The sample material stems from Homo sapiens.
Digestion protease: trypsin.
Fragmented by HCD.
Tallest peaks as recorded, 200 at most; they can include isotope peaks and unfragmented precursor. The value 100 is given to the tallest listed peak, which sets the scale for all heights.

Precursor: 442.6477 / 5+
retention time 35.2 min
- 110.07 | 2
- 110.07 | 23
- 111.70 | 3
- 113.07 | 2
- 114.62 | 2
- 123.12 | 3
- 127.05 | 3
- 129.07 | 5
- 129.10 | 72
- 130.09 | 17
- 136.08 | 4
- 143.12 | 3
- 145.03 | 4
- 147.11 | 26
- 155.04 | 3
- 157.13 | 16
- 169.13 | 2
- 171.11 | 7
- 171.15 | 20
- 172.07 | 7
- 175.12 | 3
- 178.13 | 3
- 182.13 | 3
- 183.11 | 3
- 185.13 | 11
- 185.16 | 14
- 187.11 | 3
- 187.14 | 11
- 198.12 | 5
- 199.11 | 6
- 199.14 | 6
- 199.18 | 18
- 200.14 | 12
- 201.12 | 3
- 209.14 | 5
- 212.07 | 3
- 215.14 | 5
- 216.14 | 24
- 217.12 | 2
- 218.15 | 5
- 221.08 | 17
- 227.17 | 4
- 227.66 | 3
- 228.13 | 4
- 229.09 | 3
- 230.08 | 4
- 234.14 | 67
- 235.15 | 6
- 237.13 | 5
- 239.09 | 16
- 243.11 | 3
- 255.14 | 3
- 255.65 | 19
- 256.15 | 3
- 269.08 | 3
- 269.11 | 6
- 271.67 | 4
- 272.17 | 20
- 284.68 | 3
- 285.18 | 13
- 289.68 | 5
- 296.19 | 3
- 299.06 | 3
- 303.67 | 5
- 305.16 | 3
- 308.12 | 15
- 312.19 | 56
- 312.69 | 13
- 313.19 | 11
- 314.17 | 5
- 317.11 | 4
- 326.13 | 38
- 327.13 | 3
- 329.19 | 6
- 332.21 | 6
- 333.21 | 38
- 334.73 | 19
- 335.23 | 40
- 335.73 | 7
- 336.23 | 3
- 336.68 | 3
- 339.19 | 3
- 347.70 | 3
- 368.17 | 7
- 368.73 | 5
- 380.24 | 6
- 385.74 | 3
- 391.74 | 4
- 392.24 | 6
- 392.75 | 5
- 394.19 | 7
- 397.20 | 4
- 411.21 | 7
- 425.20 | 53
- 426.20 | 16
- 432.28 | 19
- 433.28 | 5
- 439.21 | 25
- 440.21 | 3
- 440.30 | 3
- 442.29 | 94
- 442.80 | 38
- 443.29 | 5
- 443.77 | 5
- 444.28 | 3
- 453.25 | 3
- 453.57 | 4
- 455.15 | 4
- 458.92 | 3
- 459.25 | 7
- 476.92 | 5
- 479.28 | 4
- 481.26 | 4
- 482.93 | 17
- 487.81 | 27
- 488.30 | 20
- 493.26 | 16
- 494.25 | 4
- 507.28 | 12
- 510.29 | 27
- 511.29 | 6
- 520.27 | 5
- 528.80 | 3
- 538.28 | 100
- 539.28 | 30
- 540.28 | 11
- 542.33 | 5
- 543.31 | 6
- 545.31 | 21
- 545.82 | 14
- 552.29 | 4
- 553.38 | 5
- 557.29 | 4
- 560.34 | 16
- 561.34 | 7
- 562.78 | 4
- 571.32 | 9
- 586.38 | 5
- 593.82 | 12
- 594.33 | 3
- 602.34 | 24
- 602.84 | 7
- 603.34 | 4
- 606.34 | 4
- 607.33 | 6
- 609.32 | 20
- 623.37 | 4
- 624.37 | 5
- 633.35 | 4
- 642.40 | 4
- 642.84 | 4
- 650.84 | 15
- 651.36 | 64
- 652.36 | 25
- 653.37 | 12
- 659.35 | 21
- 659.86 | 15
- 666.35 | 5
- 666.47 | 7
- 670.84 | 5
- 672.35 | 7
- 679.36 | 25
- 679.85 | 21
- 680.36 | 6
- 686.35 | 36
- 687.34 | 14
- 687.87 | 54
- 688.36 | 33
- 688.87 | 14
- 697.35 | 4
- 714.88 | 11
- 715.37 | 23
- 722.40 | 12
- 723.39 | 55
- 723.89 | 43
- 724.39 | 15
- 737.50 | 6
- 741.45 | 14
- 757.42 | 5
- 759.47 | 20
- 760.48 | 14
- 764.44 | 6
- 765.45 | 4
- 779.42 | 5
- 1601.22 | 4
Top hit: LGMHVIIAGNNDSKAKQVVSK, 0.99
Molecular formula: C95H165N29O29S
Precursor mass error: -1.2 ppm
Bonds covered: 17 of 20
Protein match: Polyprenol dehydrogenase (DHRSX, Q8N5I4)
Location: 66-86
Organism: Homo sapiens
Peak identities:
m/z 110.07: immonium H
m/z 129.07: int(AG)
m/z 129.10: y1-H2O
m/z 130.09: y1-NH3
m/z 143.12: a2
m/z 147.11: y1
m/z 157.13: int(IA-CO)
m/z 171.11: b2
m/z 171.15: int(VV-CO)
m/z 172.07: int(GN)
m/z 185.13: int(IA)
m/z 187.11: int(VS)
m/z 199.14: int(VV)
m/z 199.18: int(II-CO)
m/z 200.14: int(KA)
m/z 209.14: int(HV-CO)
m/z 216.14: y2-H2O
m/z 227.17: int(II)
m/z 228.13: int(QV)
m/z 229.09: int(NN)
m/z 230.08: int(ND)
m/z 234.14: y2
m/z 235.15: y2 13C
m/z 237.13: int(HV)
m/z 243.11: int(AGN)
m/z 269.11: int(MH)
m/z 271.67: y5-H2O++
m/z 317.11: int(NDS)
m/z 326.13: int(GMH)
m/z 327.13: int(GMH) 13C
m/z 333.21: y3
m/z 368.17: int(MHV)
m/z 380.24: y7++
m/z 411.21: a4
m/z 425.20: int(GMHV)
m/z 426.20: int(GMHV) 13C
m/z 432.28: y4
m/z 433.28: y4 13C
m/z 439.21: b4
m/z 440.21: b4 13C
m/z 444.28: y8++
m/z 458.92: y13+++
m/z 481.26: int(MHVI)
m/z 487.81: y9++
m/z 510.29: a5
m/z 511.29: a5 13C
m/z 520.27: b5-H2O
m/z 538.28: b5
m/z 539.28: b5 13C
m/z 540.28: b5 13C2
m/z 542.33: y5-H2O
m/z 543.31: y5-NH3
m/z 545.31: y10++
m/z 545.82: y10++ 13C
m/z 560.34: y5
m/z 561.34: y5 13C
m/z 593.82: y11-NH3++
m/z 602.34: y11++
m/z 602.84: y11++ 13C
m/z 603.34: y11++ 13C2
m/z 623.37: a6
m/z 633.35: b6-H2O
m/z 650.84: y12-NH3++
m/z 651.36: b6
m/z 652.36: b6 13C
m/z 653.37: b6 13C2
m/z 659.35: y12++
m/z 659.86: y12++ 13C
m/z 679.36: y13-NH3++
m/z 679.85: y13-NH3++ 13C
m/z 687.87: y13++
m/z 714.88: y14-NH3++
m/z 723.39: y14++
m/z 723.89: y14++ 13C
m/z 724.39: y14++ 13C2
m/z 741.45: y7-H2O
m/z 759.47: y7
m/z 760.48: y7 13C
m/z 764.44: b7